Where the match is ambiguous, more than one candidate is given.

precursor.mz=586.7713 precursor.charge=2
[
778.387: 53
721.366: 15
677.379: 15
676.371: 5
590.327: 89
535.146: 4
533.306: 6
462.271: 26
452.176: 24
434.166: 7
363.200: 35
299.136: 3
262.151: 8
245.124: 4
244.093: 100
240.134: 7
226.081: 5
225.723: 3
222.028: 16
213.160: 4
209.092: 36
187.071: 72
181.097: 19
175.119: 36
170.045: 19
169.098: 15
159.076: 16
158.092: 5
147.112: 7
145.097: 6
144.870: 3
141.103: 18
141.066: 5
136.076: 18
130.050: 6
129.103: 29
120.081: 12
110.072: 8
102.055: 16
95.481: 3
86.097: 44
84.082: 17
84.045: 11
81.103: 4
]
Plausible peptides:
1. (-17.03)-QPGEGMGAVTSR (near certain)
Molecular formula: C47H77N15O18S
Mass error: -1.0 ppm
Matched intensity: 68%
Backbone bonds with an ion: 9 of 11
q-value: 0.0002
Organism: Sordaria macrospora
Order taken from the database: Q1-P2, G3-E4
What each peak is: 84.045 a1, 102.055 imm E, 158.092 y1-NH3, 159.076 GE-CO internal, 175.119 y1, 181.097 a2, 187.071 GE internal, 209.092 b2, 226.081 GEG-H2O internal, 244.093 GEG internal, 245.124 y2-NH3, 262.151 y2, 363.200 y3, 434.166 b5-H2O, 452.176 b5, 462.271 y4, 533.306 y5, 590.327 y6, 721.366 y7, 778.387 y8

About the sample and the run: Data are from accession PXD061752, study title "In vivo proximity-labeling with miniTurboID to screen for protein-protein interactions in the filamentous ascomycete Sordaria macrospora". The sample was taken from Sordaria macrospora. Recorded for this sample: material: mycelium, biotin affinity-enriched proteins; medium: Biomalt maize medium. Protein cleavage by trypsin. Spectra from Q Exactive HF. Charge deconvolution was applied to those fragments whose charge was readable.